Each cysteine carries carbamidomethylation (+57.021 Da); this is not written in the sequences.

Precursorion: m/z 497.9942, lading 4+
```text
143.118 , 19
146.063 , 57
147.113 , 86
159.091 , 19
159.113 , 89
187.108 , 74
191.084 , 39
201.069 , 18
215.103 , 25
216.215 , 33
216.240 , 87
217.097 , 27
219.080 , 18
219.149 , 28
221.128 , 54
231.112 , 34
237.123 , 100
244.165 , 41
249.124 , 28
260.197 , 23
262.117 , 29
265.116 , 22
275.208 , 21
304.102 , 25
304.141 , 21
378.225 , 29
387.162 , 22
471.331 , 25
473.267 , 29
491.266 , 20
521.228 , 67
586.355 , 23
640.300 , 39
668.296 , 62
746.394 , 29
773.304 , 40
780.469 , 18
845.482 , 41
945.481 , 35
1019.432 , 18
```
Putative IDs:
* MSVFGHSM(ox)GGHGALICALK, 0.90
Molecular formula: C85H137N25O24S3
Monoisotopic mass: 1987.9430 Da
Intensity explained: 14%
Bond coverage: 4 of 18
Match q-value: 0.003
Organism: Bos taurus
Peak assignments:
```text
143.118 , 19 <?>
146.063 , 57 <?>
147.113 , 86 <y1>
159.091 , 19 <?>
159.113 , 89 <?>
187.108 , 74 <?>
191.084 , 39 <a2>
201.069 , 18 <b2-H2O>
215.103 , 25 <?>
216.215 , 33 <?>
216.240 , 87 <?>
217.097 , 27 <?>
219.080 , 18 <b2>
219.149 , 28 <?>
221.128 , 54 <?>
231.112 , 34 <?>
237.123 , 100 <?>
244.165 , 41 <?>
249.124 , 28 <?>
260.197 , 23 <y2>
262.117 , 29 <?>
265.116 , 22 <?>
275.208 , 21 <?>
304.102 , 25 <?>
304.141 , 21 <?>
378.225 , 29 <?>
387.162 , 22 <?>
471.331 , 25 <?>
473.267 , 29 <?>
491.266 , 20 <y4>
521.228 , 67 <?>
586.355 , 23 <?>
640.300 , 39 <?>
668.296 , 62 <?>
746.394 , 29 <?>
773.304 , 40 <?>
780.469 , 18 <?>
845.482 , 41 <?>
945.481 , 35 <?>
1019.432 , 18 <?>
```

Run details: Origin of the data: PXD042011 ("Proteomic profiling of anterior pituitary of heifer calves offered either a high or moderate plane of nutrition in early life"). Biological source: Bos taurus. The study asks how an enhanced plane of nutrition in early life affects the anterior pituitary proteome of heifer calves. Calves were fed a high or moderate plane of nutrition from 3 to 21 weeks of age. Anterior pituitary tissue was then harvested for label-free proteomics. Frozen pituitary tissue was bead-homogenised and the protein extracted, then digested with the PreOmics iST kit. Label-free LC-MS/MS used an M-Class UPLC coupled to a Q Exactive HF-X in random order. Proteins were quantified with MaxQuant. Experimental condition: material: anterior pituitary; time: 21 weeks of age. Enzyme used for proteolysis: trypsin. Precursors were fragmented using HCD.